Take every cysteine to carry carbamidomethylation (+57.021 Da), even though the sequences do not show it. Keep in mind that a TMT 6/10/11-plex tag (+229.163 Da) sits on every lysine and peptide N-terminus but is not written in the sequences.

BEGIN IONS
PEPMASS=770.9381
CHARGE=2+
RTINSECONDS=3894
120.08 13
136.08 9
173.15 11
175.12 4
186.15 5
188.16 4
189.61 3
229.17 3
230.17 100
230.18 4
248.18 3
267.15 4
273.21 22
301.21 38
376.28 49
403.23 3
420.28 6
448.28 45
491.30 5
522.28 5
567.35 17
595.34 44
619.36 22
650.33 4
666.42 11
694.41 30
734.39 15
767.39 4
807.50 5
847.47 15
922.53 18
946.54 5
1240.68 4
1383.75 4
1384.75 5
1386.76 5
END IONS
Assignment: AFFVIDQDK
Certainty: very high
Other candidates: -
Molecular formula: C67[13C]8H115N13[15N]2O19
Precursor error: -5.6 ppm
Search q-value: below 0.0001
From protein: Parvalbumin-2 (pvalb2, Q9I8V0)
Protein positions: 47-55
Precursor neutral mass: 1539.862 Da
Order taken from the database: none
Assignments: 376.28 = y1, 491.30 = y2, 619.36 = y3, 734.39 = y4, 847.47 = y5, 946.54 = y6, 1240.68 = y8, 301.21 = b1, 448.28 = b2, 595.34 = b3, 694.41 = b4, 807.50 = b5, 922.53 = b6, 273.21 = a1, 420.28 = a2, 567.35 = a3, 666.42 = a4, 120.08 = imm. F, 230.17 = cleaved tag

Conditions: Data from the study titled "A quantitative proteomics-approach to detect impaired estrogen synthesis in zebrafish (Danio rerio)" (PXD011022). Sample source (organism): Danio rerio. Recorded for this sample: material: testis; time: 21 days exposure. Proteolytic enzyme: trypsin. The experiment used Q Exactive as its mass spectrometer.